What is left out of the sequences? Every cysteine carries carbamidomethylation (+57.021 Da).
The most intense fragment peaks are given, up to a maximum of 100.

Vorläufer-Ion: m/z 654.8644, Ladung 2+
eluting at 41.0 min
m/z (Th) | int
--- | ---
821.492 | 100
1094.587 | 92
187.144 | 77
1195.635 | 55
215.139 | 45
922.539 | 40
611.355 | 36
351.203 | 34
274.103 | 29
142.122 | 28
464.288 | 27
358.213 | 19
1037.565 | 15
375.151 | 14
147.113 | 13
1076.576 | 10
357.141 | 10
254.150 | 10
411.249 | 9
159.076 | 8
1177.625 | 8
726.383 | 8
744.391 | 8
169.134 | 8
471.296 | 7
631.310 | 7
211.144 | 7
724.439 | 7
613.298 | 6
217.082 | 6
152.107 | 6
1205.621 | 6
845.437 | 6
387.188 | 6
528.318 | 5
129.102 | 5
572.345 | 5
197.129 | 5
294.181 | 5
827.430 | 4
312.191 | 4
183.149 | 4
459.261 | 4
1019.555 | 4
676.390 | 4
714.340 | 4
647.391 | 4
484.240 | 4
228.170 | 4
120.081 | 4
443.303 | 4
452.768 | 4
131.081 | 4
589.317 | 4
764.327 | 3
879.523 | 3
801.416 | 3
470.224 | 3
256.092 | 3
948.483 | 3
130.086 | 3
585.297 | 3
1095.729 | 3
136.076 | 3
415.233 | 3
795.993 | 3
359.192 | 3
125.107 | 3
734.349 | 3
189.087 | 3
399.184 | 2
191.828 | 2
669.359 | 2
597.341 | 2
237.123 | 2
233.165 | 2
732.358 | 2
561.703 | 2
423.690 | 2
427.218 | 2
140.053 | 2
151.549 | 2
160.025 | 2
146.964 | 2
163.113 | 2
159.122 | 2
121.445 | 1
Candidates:
  ITGDTPLFIGFK: 0.99
Mods: none
Mass error: +1.3 ppm
Explained intensity: 81%
Backbone bonds with an ion: 11 of 11
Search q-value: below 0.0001
From protein: Hypothetical lipoprotein (Fjoh_0092, A5FNU6)
Position in protein: 76-87
Assignments:
| m/z | ion |
|---|---|
| 120.081 | F immonium |
| 129.102 | y1-H2O |
| 130.086 | y1-NH3 |
| 131.081 | int(TG-CO) |
| 147.113 | y1 |
| 159.076 | int(TG) |
| 183.149 | int(PL-CO) |
| 187.144 | a2 |
| 189.087 | int(DT-CO) |
| 197.129 | b2-H2O |
| 211.144 | int(PL) |
| 215.139 | b2 |
| 217.082 | int(DT) |
| 254.150 | b3-H2O |
| 256.092 | int(TGD-H2O) |
| 274.103 | int(TGD) |
| 294.181 | y2 |
| 312.191 | int(TPL) |
| 351.203 | y3 |
| 358.213 | int(PLF) |
| 359.192 | a4 |
| 375.151 | int(TGDT) |
| 387.188 | b4 |
| 411.249 | y7^2 |
| 427.218 | int(DTPL) |
| 452.768 | y8-H2O^2 |
| 459.261 | int(TPLF) |
| 464.288 | y4 |
| 470.224 | b5-H2O |
| 471.296 | int(PLFI) |
| 528.318 | int(PLFIG) |
| 589.317 | y11-H2O^2 |
| 611.355 | y5 |
| 724.439 | y6 |
| 821.492 | y7 |
| 827.430 | b8-H2O |
| 845.437 | b8 |
| 922.539 | y8 |
| 1019.555 | y9-H2O |
| 1037.565 | y9 |
| 1076.576 | y10-H2O |
| 1094.587 | y10 |
| 1177.625 | y11-H2O |
| 1195.635 | y11 |

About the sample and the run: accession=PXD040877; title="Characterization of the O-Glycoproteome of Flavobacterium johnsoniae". Source organism: Flavobacterium johnsoniae UW101. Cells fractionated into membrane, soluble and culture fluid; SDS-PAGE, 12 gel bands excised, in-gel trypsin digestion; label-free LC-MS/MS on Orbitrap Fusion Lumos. Sample conditions: strain: UW101; extract: SDS-PAGE gel bands, trypsin digest. Digested with trypsin. For these measurements the instrument was Orbitrap Fusion Lumos.